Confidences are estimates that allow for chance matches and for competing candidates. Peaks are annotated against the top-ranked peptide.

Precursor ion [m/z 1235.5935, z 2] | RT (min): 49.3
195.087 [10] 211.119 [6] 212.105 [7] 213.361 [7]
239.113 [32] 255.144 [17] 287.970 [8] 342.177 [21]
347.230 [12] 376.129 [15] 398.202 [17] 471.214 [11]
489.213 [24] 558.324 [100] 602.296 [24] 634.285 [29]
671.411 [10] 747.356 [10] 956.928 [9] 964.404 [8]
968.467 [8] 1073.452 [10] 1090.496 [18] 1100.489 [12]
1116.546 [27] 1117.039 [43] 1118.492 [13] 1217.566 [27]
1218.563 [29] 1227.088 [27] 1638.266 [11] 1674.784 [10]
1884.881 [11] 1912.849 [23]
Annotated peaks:
  347.230 y3
  558.324 y5
  671.411 y6
  1116.546 y20 2+
  239.113 b2
  1912.849 b17
  956.928 b17 2+
  211.119 a2
  1884.881 a17
  1227.088 p-NH3 2+
  1117.039 y20 2+ iso1
Leading candidate: HTPEGQEAADRDEVYTIPNSLK (confidence 0.60)
Measured neutral mass: 2469.172 Da

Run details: The sample is from Homo sapiens. Recorded for this sample: material: retinal pigment epithelium, organelle-enriched fraction; clinical group: early AMD (Minnesota Grading System stage 2). The protease used was trypsin. Instrument: Orbitrap Fusion Lumos.